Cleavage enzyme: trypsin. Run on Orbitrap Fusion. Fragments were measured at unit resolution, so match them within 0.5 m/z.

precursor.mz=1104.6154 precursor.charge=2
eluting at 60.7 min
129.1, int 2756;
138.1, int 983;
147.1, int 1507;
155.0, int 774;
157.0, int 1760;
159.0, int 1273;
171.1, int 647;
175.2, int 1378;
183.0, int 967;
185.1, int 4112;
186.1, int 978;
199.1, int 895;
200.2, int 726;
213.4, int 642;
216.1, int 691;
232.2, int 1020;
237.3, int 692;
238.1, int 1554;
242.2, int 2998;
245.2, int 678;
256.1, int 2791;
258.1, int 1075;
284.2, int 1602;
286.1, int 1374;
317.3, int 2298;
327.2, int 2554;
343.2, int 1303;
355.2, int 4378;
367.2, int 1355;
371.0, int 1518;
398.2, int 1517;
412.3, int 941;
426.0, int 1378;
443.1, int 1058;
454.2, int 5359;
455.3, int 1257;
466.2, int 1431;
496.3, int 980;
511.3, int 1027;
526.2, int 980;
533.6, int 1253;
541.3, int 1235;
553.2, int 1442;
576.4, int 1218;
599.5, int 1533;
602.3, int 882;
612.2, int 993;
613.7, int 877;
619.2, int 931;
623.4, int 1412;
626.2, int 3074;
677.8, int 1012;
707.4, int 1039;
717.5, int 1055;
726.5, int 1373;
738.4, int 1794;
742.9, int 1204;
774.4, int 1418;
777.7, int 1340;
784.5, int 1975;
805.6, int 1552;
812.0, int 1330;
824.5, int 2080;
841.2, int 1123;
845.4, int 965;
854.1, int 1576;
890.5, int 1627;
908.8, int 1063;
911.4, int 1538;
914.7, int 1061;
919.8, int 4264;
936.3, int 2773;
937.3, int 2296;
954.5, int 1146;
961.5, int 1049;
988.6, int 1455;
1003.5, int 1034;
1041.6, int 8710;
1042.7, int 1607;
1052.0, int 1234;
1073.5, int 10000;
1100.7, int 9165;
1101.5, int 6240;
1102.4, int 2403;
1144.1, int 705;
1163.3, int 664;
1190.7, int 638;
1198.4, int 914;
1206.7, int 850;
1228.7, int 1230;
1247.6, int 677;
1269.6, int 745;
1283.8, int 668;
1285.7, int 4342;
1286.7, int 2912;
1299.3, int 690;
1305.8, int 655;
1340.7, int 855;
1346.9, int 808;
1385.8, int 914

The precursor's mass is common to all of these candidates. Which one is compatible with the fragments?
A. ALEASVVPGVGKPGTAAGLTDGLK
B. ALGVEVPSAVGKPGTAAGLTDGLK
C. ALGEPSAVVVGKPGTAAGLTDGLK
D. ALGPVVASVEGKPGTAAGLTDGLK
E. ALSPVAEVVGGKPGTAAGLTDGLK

Option: C; peptide: ALGEPSAVVVGKPGTAAGLTDGLK.

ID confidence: 99%
Assignments: y1-H2O 129.1; y1 147.1; a2 157.0; b2 185.1; b3 242.2; y3 317.3; a4 343.2; b4 371.0; b7 626.2; b8-H2O 707.4; y8 774.4; b9 824.5; y9 845.4; y20^2+ 919.8; y11 1003.5; y12 1100.7; y12 isotope 1101.5; y13 1228.7; y14 1285.7; y14 isotope 1286.7